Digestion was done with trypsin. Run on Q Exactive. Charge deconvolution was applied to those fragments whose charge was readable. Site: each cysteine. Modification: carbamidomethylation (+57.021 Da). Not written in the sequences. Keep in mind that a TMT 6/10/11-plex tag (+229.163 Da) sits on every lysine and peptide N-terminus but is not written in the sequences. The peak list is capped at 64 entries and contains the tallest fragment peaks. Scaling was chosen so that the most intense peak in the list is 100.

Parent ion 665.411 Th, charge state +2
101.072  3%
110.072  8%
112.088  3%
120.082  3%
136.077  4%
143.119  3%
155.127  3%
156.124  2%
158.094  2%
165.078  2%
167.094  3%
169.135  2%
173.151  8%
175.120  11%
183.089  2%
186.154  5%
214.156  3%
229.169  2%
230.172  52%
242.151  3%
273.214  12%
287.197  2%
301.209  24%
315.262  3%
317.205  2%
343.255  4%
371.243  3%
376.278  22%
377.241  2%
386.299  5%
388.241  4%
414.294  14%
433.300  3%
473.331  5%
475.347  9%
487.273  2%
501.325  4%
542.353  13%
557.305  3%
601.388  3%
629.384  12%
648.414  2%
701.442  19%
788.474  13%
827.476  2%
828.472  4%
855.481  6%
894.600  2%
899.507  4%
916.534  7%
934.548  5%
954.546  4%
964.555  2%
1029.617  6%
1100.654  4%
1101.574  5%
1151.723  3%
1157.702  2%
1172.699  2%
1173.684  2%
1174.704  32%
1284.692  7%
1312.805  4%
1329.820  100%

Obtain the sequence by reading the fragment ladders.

For the precursor at m/z 665.411 in charge state 2+, the neutral mass is 1328.807 Da.

Beginning at water plus a proton (19.018), read the y ions from the C-terminus:
y1 376.278: +357.260 = K(+229.16)
y2 475.347: +99.069 = V
y4 701.442: +226.095 = a gap that fits E + P (order open)
y5 788.474: +87.032 = S
y6 916.534: +128.060 = Q
y7 1029.617: +113.083 = L/I
Interval from the last y ion to the full peptide (MH+): 300.20 = A with the terminal +229.16

Starting from a proton (1.007), the b series reads from the N-terminus:
b1 301.209: +300.202 = A with the terminal +229.16
b2 414.294: +113.085 = L/I
b3 542.353: +128.059 = Q
b4 629.384: +87.031 = S
b6 855.481: +226.097 = a gap that fits E + P (order open)
b7 954.546: +99.065 = V
Last b -> MH+ - H2O (whole peptide): 357.26 = K(+229.16)

Result: ALQS(226.097 Da)VK, incomplete where a mass is shown. L is written for L/I.

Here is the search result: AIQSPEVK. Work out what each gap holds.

The gap of 226.097 is PE, calculated 226.095.
Peptide mass: 1328.807 Da (calculated).

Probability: 0.99
Peak labels:
- 101.072: immonium Q
- 230.172: tag ion
- 273.214: a(1)
- 301.209: b(1)
- 376.278: y(1)
- 386.299: a(2)
- 414.294: b(2)
- 475.347: y(2)
- 542.353: b(3)
- 601.388: a(4)
- 629.384: b(4)
- 701.442: y(4)
- 788.474: y(5)
- 855.481: b(6)
- 899.507: y(6)-NH3
- 916.534: y(6)
- 954.546: b(7)
- 1029.617: y(7)
- 1329.820: precursor